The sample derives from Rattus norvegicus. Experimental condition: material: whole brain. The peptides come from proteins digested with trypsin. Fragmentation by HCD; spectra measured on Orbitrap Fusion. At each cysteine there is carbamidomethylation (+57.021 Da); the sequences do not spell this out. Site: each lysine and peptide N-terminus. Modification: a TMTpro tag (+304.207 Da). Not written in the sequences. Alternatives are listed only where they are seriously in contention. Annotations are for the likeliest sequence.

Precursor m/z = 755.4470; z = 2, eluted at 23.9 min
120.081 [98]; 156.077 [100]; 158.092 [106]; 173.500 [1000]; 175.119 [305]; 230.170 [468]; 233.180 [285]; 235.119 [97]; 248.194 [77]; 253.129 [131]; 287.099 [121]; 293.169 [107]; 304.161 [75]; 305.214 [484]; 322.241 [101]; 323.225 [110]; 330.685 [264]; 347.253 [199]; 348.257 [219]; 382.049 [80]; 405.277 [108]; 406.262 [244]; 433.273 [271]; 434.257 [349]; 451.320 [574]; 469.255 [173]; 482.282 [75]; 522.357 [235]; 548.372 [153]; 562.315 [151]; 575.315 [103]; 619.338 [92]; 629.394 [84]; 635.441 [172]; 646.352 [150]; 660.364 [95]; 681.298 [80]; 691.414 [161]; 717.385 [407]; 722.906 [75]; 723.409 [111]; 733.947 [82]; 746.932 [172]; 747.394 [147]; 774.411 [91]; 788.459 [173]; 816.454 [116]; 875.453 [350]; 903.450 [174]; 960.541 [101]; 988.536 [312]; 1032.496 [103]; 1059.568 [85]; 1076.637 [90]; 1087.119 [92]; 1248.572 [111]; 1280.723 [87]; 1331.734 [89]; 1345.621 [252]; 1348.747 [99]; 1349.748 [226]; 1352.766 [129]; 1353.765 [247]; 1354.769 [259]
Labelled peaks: y1 +K (451.320); y2 +A (522.357); y3 +L (635.441); y7 (1076.637); b1 +E (434.257); b2 +Q (562.315); b3 +G (619.338); b4 +Q (747.394); b5 +Q (875.453); b6 +L (988.536); b7 +A (1059.568); a1 (406.262); a6 (960.541); p-NH3^2+ (746.932); tag ion (305.214)
Call: EQGQQLAK
Probability: 99%
Close rivals: none close
PTMs: only the fixed ones; Monoisotopic mass: 1508.8808 Da; Mass error: -0.9 ppm; Explained intensity: 30%; Bonds covered: 7 of 7; Measured neutral mass: 1508.879 Da; Order not shown by the fragments: none